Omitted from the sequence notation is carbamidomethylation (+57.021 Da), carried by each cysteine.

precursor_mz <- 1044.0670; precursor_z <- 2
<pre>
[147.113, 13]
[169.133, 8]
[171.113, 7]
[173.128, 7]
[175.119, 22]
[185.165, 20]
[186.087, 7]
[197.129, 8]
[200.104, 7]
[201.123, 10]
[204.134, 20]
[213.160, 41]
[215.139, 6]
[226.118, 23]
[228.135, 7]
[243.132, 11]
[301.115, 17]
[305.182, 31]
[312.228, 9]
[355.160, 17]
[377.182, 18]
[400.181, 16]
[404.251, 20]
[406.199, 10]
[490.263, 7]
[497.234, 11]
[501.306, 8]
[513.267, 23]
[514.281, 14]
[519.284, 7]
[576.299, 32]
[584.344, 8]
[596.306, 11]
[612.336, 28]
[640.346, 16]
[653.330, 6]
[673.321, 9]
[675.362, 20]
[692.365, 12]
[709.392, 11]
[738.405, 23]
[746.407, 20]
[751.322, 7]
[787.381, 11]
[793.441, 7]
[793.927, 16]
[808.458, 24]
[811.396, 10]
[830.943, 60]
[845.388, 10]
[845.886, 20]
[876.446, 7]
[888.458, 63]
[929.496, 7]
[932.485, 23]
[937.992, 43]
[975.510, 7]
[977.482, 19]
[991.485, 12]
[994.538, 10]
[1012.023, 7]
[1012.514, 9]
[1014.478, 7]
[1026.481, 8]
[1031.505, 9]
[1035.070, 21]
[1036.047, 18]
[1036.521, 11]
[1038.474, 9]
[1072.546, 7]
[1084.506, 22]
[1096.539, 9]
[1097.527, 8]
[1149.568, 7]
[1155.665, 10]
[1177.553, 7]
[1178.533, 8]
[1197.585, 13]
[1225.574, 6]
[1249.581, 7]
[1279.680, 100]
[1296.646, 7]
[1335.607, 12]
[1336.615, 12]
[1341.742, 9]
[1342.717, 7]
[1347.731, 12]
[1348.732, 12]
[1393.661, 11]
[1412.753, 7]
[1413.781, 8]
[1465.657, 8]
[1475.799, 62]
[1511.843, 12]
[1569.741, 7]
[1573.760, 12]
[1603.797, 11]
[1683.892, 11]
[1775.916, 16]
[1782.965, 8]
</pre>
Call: VLVN[Deamidated]GQPVPHLWAVGDVTGK - 0.99
Calculated monoisotopic mass: 2086.1211 Da; Share of listed intensity explained: 64%; Cleavages seen: 16 of 19
Marked peaks: y1 = 147.113, internal-PV-CO = 169.133, internal-AV = 171.113, internal-VT-CO = 173.128, a2 = 185.165, internal-GQ = 186.087, internal-PV = 197.129, internal-VT = 201.123, y2 = 204.134, b2 = 213.160, internal-QP = 226.118, internal-AVG = 228.135, internal-N[Deamidated]GQ = 301.115, y3 = 305.182, b3 = 312.228, internal-VN[Deamidated]GQ = 400.181, y4 = 404.251, b10-NH3 2+ = 513.267, y10-H2O 2+ = 514.281, y5 = 519.284, y6 = 576.299, a6 = 584.344, b6 = 612.336, y12 2+ = 640.346, y7 = 675.362, b7-NH3 = 692.365, b7 = 709.392, y14 2+ = 738.405, y8 = 746.407, y15-H2O 2+ = 793.441, y15-NH3 2+ = 793.927, b8 = 808.458, y16 2+ = 830.943, y17 2+ = 888.458, y9 = 932.485, y18 2+ = 937.992, y19 2+ = 994.538, p-H2O 2+ = 1035.070, b11 = 1155.665, y12 = 1279.680, b12 = 1341.742, b13 = 1412.753, y14 = 1475.799, b14 = 1511.843, b16 = 1683.892, y17 = 1775.916, b17 = 1782.965

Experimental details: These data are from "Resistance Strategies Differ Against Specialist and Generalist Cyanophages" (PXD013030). Conditions of this sample: organism: Synechococcus; treatment: cyanophage infection. Protease: trypsin. Mass spectrometer: Q Exactive. Fragmentation method: HCD.